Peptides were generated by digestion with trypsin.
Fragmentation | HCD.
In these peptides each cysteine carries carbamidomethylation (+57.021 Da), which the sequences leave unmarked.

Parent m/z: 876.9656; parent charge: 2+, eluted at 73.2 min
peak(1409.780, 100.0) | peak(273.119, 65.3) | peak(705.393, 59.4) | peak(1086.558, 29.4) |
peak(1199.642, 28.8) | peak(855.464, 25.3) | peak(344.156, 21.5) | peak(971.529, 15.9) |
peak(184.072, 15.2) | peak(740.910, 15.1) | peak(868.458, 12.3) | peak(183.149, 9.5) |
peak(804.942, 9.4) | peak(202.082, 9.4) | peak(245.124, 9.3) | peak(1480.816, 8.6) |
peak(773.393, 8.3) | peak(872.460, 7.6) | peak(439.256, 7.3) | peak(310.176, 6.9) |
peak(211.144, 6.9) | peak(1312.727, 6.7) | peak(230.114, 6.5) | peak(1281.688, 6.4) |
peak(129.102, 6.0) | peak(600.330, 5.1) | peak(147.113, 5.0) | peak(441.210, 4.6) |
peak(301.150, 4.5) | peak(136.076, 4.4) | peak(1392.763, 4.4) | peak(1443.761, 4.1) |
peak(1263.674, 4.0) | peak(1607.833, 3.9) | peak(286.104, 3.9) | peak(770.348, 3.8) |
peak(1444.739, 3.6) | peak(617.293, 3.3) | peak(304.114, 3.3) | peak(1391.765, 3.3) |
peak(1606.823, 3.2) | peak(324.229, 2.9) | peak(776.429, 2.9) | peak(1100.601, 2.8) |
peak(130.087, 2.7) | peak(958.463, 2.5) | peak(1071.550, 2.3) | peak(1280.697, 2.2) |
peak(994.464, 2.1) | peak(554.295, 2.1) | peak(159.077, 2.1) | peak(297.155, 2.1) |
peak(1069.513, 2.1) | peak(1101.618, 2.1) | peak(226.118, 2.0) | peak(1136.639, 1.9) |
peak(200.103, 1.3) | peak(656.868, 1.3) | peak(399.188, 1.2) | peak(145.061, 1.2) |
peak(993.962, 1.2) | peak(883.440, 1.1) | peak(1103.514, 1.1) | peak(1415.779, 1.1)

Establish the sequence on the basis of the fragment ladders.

The neutral mass of the precursor (m/z 876.9656, 2+) is 1751.917 Da.

Reading the y ions from the C-terminus, with water plus a proton (19.018) as the start:
y1 147.113: +128.095 = K
y2 310.176: +163.063 = Y
y 617.293: +307.117 = tentatively C(+57.02) + F, order unknown
y 773.393: +156.100 = R
y 872.460: +99.067 = V
y 971.529: +99.069 = V
y 1086.558: +115.029 = D
y 1199.642: +113.084 = L/I
y 1312.727: +113.085 = L/I
y 1409.780: +97.053 = P
y 1480.816: +71.036 = A
Difference between MH+ and the last y ion: 272.11 = unidentified residues

b-ion series, N-terminus onward, starting at 1.007 (a proton):
b 145.061: +144.054 = tentatively G + S, order unknown
b 202.082: +57.021 = G
b 273.119: +71.037 = A
b 344.156: +71.037 = A
b 441.210: +97.054 = P
b 554.295: +113.085 = L/I
b 1136.639: +582.344 = unidentified residues
b 1280.697: +144.058 = tentatively G + S, order unknown
b 1443.761: +163.064 = Y
b 1606.823: +163.062 = Y
(MH+ - H2O) less the final b ion: 128.09 = K

These singly charged ions give only part of the sequence: {144.054}GAAPLLDVVR{144.058}YYK. L stands for leucine or isoleucine, which have the same mass.

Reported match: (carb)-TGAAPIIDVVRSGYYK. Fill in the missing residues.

- (carb)-T: calculated 144.053, observed 144.054
- SG: calculated 144.053, observed 144.058
Total: 1751.921 Da calculated, 1751.917 Da from the precursor.

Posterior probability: 99%
Peaks accounted for: y1-H2O = 129.102, y1-NH3 = 130.087, imm. Y = 136.076, b1 = 145.061, y1 = 147.113, internal PI-CO = 183.149, b2-H2O = 184.072, internal GAA = 200.103, b2 = 202.082, internal PI = 211.144, a3 = 245.124, b3 = 273.119, internal GAAP = 297.155, y2 = 310.176, internal PII = 324.229, b4 = 344.156, internal PIID = 439.256, b5 = 441.210, b6 = 554.295, y10^2 = 600.330, y5 = 617.293, y11^2 = 656.868, y12^2 = 705.393, y13^2 = 740.910, y6 = 773.393, y14^2 = 776.429, y15^2 = 804.942, parent-NH3^2 = 868.458, y7 = 872.460, y8 = 971.529, y9 = 1086.558, b11 = 1136.639, y10 = 1199.642, b13-NH3 = 1263.674, b13 = 1280.697, y11 = 1312.727, y12-H2O = 1391.765, y12-NH3 = 1392.763, y12 = 1409.780, b14 = 1443.761, y13 = 1480.816, b15 = 1606.823, b15+i = 1607.833